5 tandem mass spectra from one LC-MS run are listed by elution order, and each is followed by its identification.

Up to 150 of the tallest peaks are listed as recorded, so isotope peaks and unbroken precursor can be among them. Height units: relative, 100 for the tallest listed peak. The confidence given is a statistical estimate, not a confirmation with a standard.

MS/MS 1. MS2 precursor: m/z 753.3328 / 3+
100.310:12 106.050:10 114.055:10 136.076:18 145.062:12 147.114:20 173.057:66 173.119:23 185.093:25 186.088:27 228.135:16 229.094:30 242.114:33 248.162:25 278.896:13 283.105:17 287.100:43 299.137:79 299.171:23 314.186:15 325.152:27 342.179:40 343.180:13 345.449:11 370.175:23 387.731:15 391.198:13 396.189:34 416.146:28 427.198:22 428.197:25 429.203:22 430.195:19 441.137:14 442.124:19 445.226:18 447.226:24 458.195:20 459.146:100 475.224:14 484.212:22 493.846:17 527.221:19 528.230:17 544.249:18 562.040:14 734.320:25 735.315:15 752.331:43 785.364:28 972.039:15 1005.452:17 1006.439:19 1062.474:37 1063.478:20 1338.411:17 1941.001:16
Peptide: [Acetyl]-AAGGAGGGAGGGGGGGGQGGYGDTTYTK
Reliability: fairly high
Competing matches: nothing close
Precursor mass error: +5.9 ppm
Bond coverage: 12 of 27
Labelled peaks: 299.137 [b4]; 342.179 [a5]; 1062.474 [y10]; 242.114 [b3]; 229.094 [internal-GGGG]; 785.364 [y7]; 186.088 [internal-AGG]; 185.093 [b2]; 248.162 [y2]; 370.175 [b5]; 427.198 [b6]; 484.212 [b7]; 1063.478 [y10+i]; 147.114 [y1]; 136.076 [Y immonium]; 1005.452 [y9]; 343.180 [a5+i]; 114.055 [b1]

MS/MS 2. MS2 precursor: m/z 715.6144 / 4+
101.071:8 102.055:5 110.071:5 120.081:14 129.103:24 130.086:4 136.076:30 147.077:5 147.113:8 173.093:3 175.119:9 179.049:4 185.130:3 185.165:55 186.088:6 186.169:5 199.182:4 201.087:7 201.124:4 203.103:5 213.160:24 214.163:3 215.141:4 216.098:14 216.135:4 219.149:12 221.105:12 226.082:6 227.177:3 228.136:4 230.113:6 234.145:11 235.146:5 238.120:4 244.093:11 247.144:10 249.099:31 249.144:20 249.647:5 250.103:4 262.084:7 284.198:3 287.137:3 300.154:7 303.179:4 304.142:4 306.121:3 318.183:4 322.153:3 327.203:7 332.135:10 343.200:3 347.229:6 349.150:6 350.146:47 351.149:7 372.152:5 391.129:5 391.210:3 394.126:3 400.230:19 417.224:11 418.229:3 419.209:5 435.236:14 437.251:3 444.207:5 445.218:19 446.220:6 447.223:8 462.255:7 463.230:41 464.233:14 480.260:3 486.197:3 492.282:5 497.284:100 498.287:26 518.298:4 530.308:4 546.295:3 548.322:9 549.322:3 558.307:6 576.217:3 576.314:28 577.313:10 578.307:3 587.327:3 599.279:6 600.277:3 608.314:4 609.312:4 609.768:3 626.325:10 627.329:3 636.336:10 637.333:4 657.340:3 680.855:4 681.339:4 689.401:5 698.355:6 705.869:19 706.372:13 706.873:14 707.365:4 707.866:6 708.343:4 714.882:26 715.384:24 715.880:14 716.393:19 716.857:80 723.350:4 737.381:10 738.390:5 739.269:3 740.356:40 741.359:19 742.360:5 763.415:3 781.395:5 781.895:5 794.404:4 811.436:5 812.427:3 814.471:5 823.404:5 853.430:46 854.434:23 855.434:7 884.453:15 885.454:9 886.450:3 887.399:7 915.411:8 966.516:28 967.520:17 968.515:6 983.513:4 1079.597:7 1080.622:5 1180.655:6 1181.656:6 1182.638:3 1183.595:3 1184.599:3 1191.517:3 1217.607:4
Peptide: VINEQNISESKVALVYGQM[Oxidation]NEPPGAR
Reliability: fairly high
Competing matches: nothing close
Precursor mass error: +1.8 ppm
Bond coverage: 11 of 25
Labelled peaks: 497.284 [y5]; 185.165 [a2]; 136.076 [Y immonium]; 498.287 [y5+i]; 213.160 [b2]; 249.144 [y5^2]; 400.230 [y4]; 626.325 [y6]; 175.119 [y1]; 101.071 [Q immonium]; 327.203 [b3]; 887.399 [y8]; 698.355 [b6]; 349.150 [internal-YGQ]; 249.647 [y5^2+i]; 811.436 [b7]; 823.404 [y8-CH4SO]; 186.169 [a2+i]; 391.129 [internal-M[Oxidation]NE]; 102.055 [E immonium]; 372.152 [internal-NEQ]; 444.207 [y8^2]; 303.179 [y3]; 608.314 [y6-H2O]; 794.404 [b7-NH3]; 723.350 [y7-NH3]; 480.260 [y5-NH3]; 627.329 [y6+i]; 486.197 [internal-NEQN]; 763.415 [b14^2]; 609.768 [y11-NH3^2]; 284.198 [internal-VAL]; 214.163 [b2+i]

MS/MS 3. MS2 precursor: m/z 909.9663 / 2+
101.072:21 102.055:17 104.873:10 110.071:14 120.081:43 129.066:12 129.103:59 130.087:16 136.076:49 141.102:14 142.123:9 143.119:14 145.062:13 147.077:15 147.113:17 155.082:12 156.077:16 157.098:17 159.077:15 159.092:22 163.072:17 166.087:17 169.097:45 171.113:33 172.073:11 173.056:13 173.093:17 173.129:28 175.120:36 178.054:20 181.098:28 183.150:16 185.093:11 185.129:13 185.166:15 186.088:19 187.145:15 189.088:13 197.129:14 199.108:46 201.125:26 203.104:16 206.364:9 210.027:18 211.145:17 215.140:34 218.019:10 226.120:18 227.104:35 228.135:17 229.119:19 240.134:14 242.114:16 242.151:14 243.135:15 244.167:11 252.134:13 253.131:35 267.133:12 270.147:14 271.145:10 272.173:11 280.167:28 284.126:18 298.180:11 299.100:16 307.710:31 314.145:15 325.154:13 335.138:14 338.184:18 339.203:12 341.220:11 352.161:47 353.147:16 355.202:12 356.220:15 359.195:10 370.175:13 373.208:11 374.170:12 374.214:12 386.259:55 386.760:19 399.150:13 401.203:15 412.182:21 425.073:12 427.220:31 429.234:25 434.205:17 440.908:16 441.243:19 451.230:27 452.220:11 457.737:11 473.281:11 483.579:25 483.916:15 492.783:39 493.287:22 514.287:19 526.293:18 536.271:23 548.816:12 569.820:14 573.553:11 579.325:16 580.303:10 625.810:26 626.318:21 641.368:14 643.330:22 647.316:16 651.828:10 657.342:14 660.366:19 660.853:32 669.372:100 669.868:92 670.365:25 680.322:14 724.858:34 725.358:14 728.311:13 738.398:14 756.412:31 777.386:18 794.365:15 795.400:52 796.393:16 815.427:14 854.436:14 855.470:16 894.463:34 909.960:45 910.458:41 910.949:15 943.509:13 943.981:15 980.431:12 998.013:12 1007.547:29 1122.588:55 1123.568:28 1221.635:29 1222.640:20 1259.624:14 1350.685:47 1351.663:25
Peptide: GNPTVEVDLVTDQLYR
Reliability: high
Competing matches: nothing close
Precursor mass error: +1.2 ppm
Bond coverage: 11 of 15
Labelled peaks: 1122.588 [y9]; 795.400 [y6]; 136.076 [Y immonium]; 1350.685 [y11]; 352.161 [b4-H2O]; 909.960 [precursor^2]; 910.458 [precursor^2+i]; 175.120 [y1]; 894.463 [y7]; 427.220 [internal-PTVE]; 1007.547 [y8]; 1221.635 [y10]; 451.230 [b5-H2O]; 1351.663 [b13-NH3]; 429.234 [internal-TVEV]; 101.072 [Q immonium]; 1222.640 [y10+i]; 777.386 [y6-H2O]; 338.184 [y2]; 102.055 [E immonium]; 353.147 [b4-NH3]; 579.325 [y4]; 794.365 [b8-H2O]; 680.322 [b7-NH3]; 815.427 [y14-H2O^2]; 370.175 [b4]; 452.220 [b5-NH3]; 172.073 [b2]

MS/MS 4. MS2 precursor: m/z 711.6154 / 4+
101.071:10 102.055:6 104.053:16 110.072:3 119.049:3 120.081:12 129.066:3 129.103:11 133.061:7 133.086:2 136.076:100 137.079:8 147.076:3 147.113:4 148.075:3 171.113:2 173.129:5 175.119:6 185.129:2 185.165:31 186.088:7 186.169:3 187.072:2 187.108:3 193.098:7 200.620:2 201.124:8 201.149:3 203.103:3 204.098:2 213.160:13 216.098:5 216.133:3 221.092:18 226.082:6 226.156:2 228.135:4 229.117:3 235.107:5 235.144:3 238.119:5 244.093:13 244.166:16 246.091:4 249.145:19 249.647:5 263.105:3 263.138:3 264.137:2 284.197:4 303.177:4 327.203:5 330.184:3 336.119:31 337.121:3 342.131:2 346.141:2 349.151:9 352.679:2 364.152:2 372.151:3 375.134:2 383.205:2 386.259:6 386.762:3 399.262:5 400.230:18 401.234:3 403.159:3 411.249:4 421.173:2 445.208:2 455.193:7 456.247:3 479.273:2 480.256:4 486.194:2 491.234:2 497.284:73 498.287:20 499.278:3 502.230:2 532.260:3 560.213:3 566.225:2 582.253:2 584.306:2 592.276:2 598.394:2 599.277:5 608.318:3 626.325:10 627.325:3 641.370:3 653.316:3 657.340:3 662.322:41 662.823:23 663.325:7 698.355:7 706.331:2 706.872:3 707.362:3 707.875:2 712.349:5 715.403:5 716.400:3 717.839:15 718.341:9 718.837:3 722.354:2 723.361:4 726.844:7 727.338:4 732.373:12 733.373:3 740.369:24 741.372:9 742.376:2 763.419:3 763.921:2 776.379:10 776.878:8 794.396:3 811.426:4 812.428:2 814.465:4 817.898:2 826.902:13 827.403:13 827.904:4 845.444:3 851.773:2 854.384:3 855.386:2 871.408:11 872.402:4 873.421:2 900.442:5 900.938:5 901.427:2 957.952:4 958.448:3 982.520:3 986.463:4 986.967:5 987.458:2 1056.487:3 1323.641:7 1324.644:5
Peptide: VINEQNISESKVALVYGQMNEPPGAR
Reliability: high
Competing matches: nothing close
Precursor mass error: +1.5 ppm
Bond coverage: 16 of 25
Labelled peaks: 136.076 [Y immonium]; 497.284 [y5]; 185.165 [a2]; 740.369 [y7]; 498.287 [y5+i]; 249.145 [y5^2]; 400.230 [y4]; 104.053 [M immonium]; 213.160 [b2]; 244.093 [internal-NE]; 871.408 [y8]; 101.071 [Q immonium]; 626.325 [y6]; 349.151 [internal-YGQ]; 741.372 [y7+i]; 201.124 [internal-IS]; 137.079 [Y immonium+i]; 186.088 [internal-GQ]; 698.355 [b6]; 175.119 [y1]; 102.055 [E immonium]; 226.082 [internal-NE-H2O]; 327.203 [b3]; 249.647 [y5^2+i]; 216.098 [internal-NE-CO]; 173.129 [internal-IS-CO]; 246.091 [internal-MN]; 811.426 [b7]; 480.256 [y5-NH3]; 228.135 [internal-IN]; 284.197 [internal-VAL]; 303.177 [y3]; 263.138 [internal-VY]; 372.151 [internal-NEQ]; 129.066 [internal-GA]; 627.325 [y6+i]; 235.144 [internal-VY-CO]; 608.318 [y6-H2O]; 401.234 [y4+i]; 1056.487 [y10]; 216.133 [internal-SK]; 456.247 [b4]; 763.419 [b14^2]; 854.384 [y8-NH3]; 186.169 [a2+i]; 707.362 [precursor-NH3^4]; 706.872 [b13^2]; 794.396 [b7-NH3]; 375.134 [internal-MNE]; 200.620 [y4^2]; 185.129 [internal-AL]; 722.354 [y7-H2O]; 486.194 [internal-NEQN]; 491.234 [y9-H2O^2]; 171.113 [internal-VA]; 742.376 [y7+2i]; 383.205 [y4-NH3]; 812.428 [b7+i]; 855.386 [y8-NH3+i]; 584.306 [b5]; 763.921 [b14^2+i]
Further peaks fit a co-eluting peptide: YGDFTVEPEDHISLC[Carbamidomethyl]QPK, 3+, precursor 712.33. Ions: 147.113 [y1]; 221.092 [b2]; 244.166 [y2]; 336.119 [b3]; 732.373 [y6]; 982.520 [y8]; 1323.641 [y11]

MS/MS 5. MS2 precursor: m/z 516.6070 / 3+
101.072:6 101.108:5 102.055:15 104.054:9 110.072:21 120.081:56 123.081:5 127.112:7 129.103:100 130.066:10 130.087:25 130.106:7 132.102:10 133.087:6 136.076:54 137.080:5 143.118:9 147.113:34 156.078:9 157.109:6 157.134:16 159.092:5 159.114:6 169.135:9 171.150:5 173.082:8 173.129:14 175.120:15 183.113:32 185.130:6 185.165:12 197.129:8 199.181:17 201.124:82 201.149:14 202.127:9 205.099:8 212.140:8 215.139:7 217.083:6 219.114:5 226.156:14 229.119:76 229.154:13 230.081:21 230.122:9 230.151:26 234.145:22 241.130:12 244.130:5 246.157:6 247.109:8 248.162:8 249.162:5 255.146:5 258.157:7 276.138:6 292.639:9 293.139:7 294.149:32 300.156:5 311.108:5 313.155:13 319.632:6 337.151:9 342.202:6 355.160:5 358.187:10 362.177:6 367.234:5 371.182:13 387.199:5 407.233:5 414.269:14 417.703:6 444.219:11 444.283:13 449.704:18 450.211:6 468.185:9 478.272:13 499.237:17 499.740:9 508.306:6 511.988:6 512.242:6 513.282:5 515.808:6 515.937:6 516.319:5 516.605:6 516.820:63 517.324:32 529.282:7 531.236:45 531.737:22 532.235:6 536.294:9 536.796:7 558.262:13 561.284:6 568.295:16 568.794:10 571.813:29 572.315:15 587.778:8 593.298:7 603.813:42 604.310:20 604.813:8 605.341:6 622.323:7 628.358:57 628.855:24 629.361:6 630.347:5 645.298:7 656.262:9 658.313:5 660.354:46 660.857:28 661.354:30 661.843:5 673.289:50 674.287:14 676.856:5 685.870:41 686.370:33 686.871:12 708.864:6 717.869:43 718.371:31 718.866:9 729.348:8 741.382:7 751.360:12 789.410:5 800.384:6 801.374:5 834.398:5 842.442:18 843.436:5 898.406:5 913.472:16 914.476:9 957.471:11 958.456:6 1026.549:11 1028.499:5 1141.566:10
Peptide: LDLAGRDLTDALM[Oxidation]K
Reliability: high
Competing matches: nothing close
Precursor mass error: -2.1 ppm
Bond coverage: 9 of 13
Labelled peaks: 129.103 [y1-H2O]; 201.124 [a2]; 229.119 [b2]; 628.358 [y12-CH4SO^2]; 660.354 [y12^2]; 717.869 [y13^2]; 603.813 [y11^2]; 685.870 [y13-CH4SO^2]; 147.113 [y1]; 686.370 [y13-CH4SO^2+i]; 294.149 [y2]; 718.371 [y13^2+i]; 661.354 [y12^2+2i]; 571.813 [y11-CH4SO^2]; 660.857 [y12^2+i]; 230.151 [y2-CH4SO]; 130.087 [y1-NH3]; 628.855 [y12-CH4SO^2+i]; 604.310 [y11^2+i]; 568.295 [y10^2]; 572.315 [y11-CH4SO^2+i]; 414.269 [y4-CH4SO]; 478.272 [y4]; 686.871 [y13-CH4SO^2+2i]; 568.794 [y10^2+i]; 202.127 [a2+i]; 536.294 [y10-CH4SO^2]; 230.122 [b2+i]; 104.054 [M immonium]; 604.813 [y11^2+2i]; 536.796 [y10-CH4SO^2+i]; 593.298 [y5]; 130.106 [y1-H2O+i]; 342.202 [b3]; 516.605 [precursor^3]; 629.361 [y12-CH4SO^2+2i]; 276.138 [y2-H2O]; 708.864 [y13-H2O^2]; 407.233 [y3]; 630.347 [y6-CH4SO]; 101.108 [K immonium]; 300.156 [internal-DLA]

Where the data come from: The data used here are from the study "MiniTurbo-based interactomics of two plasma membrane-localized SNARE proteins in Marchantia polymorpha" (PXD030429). Material from Marchantia polymorpha was analysed. The sample was digested using trypsin. The fragmentation method was HCD, and the measurements were made on Q Exactive.